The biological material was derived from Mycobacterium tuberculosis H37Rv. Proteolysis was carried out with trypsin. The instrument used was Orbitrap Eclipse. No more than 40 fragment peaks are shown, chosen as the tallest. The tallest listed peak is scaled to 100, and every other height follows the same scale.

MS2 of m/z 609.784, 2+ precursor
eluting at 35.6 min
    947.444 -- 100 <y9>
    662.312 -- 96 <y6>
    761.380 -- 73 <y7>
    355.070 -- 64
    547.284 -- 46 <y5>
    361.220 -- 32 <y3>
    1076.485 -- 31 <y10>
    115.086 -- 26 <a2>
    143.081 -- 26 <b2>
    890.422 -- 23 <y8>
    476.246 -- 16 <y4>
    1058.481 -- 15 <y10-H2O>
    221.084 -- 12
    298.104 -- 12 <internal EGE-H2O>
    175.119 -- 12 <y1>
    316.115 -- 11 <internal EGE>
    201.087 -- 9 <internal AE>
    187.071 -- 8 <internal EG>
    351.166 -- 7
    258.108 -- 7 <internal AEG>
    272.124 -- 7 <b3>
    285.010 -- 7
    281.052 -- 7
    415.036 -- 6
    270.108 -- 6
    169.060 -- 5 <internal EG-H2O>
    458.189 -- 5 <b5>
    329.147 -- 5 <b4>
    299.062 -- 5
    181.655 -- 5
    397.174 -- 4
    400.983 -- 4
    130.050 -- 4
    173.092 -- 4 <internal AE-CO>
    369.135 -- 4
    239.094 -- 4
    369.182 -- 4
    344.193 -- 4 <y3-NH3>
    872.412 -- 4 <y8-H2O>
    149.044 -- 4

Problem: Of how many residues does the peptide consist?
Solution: A total of 12 residues.

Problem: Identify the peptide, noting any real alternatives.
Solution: AAEGEVDADSVR
Est. probability: 99%
Lower-ranked matches: none

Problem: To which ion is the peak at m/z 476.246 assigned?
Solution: The peak at m/z 476.246 is y4: the last 4 residues (DSVR), charge 1+.

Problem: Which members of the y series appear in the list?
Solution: y1, y3, y4, y5, y6, y7, y8, y9 and y10.

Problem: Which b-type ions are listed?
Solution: b2, b3, b4 and b5.

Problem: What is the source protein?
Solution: ATPase BagA (bagA, P9WKX5), residues 255 to 266.